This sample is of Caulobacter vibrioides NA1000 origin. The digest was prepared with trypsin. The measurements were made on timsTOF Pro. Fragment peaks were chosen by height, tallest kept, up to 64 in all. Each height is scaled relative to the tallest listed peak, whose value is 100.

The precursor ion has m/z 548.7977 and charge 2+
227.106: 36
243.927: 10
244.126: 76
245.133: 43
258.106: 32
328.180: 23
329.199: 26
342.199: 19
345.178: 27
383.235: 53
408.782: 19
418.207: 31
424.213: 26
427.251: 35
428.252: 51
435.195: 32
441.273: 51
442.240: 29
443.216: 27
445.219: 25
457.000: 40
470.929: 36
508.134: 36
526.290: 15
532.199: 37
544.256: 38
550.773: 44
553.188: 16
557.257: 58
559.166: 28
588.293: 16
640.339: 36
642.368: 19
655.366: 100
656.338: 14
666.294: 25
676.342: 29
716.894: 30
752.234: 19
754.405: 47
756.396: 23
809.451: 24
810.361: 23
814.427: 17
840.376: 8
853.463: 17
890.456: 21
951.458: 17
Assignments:
- 244.126: y2 +PQ
- 345.178: y3 +T
- 557.257: y5 +DP
- 656.338: y6 +V
- 441.273: b4
- 655.366: b6 +VD
- 853.463: b8 +PT
- 227.106: y2-17
- 424.213: y4-18
- 443.216: internal DIVD
Candidate sequences:
* VLDIVDPTPQ, 99%
PTMs: none
Chemical formula: C49H81N11O17
Precursor mass error: -0.3 ppm
Matched intensity: 29%
Bond coverage: 5 of 9
Protein match: Small ribosomal subunit protein uS10 (rpsJ, B8H4D3)
Residues: 73-82
Peptide ends: one end was not made by the enzyme
Stretches of unproven order: V1-I4, P9-Q10